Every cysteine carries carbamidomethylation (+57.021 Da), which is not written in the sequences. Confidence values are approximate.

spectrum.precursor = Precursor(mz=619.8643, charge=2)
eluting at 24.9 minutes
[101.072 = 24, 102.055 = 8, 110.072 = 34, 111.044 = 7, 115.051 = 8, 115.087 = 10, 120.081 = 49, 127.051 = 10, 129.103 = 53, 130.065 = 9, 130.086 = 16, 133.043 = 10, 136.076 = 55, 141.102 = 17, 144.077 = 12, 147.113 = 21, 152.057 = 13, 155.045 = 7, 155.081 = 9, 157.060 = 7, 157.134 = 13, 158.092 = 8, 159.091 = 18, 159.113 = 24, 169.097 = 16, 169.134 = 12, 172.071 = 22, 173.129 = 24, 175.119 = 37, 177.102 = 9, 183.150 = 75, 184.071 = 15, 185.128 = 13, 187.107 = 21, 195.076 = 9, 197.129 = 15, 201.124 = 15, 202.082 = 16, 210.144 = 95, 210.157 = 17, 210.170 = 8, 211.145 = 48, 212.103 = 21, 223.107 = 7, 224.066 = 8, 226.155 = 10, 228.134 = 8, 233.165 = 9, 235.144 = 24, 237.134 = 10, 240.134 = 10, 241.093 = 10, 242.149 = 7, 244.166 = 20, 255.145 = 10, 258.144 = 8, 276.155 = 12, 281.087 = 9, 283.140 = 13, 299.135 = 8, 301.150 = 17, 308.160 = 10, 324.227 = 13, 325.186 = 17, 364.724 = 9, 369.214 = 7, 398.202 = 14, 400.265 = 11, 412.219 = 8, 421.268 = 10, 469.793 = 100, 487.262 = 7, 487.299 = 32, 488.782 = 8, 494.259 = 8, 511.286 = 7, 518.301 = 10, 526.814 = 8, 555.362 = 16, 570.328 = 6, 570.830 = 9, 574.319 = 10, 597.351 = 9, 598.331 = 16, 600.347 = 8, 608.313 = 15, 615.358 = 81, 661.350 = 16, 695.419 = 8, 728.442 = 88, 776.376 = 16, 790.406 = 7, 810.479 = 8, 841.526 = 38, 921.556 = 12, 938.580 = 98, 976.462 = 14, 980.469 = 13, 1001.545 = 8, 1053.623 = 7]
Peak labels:
* 147.113 = y1
* 244.166 = y2
* 400.265 = y3
* 487.299 = y4
* 615.358 = y5
* 728.442 = y6
* 364.724 = y6++
* 841.526 = y7
* 421.268 = y7++
* 938.580 = y8
* 469.793 = y8++
* 526.814 = y9++
* 570.328 = y10++
* 187.107 = b2
* 301.150 = b3
* 398.202 = b4
* 511.286 = b5
* 129.103 = y1-H2O
* 130.086 = y1-NH3
* 226.155 = y2-H2O
* 597.351 = y5-H2O
* 598.331 = y5-NH3
* 921.556 = y8-NH3
* 518.301 = y9-NH3++
* 169.097 = b2-H2O
* 283.140 = b3-H2O
* 494.259 = b5-NH3
* 159.113 = a2
* 299.135 = SNP internal
* 324.227 = PLI internal
* 325.186 = NPL internal
* 412.219 = SNPL internal
* 695.419 = PLIQSR internal
* 101.072 = imm. Q
* 570.830 = y10++ isotope
Proposed peptide: VSNPLIQSRPK
Probability: 99%
Elemental formula: C54H95N17O16 | Explained intensity: 45% | Observed mass: 1237.714 Da

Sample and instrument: Organism(s): Macrostomum lignano. The study identifies the proteins behind temporary adhesion in the flatworm Macrostomum lignano. Adhesive footprints from intact and tail-amputated worms, deglycosylated tail tissue, and lectin PNA pull-downs with blocked-lectin controls were analysed by LC-MS/MS after digestion with different proteases. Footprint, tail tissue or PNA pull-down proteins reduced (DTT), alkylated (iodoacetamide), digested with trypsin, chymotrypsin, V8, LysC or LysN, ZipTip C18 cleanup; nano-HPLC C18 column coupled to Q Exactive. The sample: strain: DV1. Proteolysis was carried out with trypsin. Instrument used: Q Exactive. Fragmentation used: HCD.